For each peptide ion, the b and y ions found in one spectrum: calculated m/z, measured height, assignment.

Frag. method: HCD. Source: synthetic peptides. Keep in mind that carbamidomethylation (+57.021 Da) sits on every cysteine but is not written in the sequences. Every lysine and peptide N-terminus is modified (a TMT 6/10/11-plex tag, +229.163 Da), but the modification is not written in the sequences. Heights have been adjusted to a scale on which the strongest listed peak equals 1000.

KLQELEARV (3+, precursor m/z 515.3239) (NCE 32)
600.374;1000 = b6++
345.224;640 = y3
479.310;330 = b4++
535.852;220 = b5++
414.789;170 = b3++
294.218;150 = b1++
350.760;130 = b2++
587.351;90 = y5
274.187;80 = y2
635.892;80 = b7++
716.394;70 = y6
844.452;60 = y7
957.536;60 = y8
474.267;50 = y4
118.086;40 = y1

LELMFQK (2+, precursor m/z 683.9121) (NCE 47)
472.297;1000 = b2
343.254;470 = b1
585.381;430 = b3
376.276;330 = y1
716.421;170 = b4
504.334;140 = y2
651.403;110 = y3
782.443;60 = y4
863.490;40 = b5
895.527;20 = y5
1024.570;10 = y6

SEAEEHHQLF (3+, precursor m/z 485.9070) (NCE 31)
589.275;1000 = b8++
912.426;740 = b6
525.246;640 = b7++
166.086;390 = y1
775.367;320 = b5
646.325;310 = b4
446.245;220 = b2
517.282;190 = b3
456.717;150 = b6++
645.817;140 = b9++
279.170;60 = y2

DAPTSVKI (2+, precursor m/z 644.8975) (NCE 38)
345.197;1000 = b1
416.234;760 = b2
579.350;650 = b7++
873.561;650 = y6
489.360;430 = y2
944.598;420 = y7
800.435;250 = b6
701.367;200 = b5
675.460;170 = y4
614.335;130 = b4
776.508;90 = y5
513.287;70 = b3
472.803;40 = y7++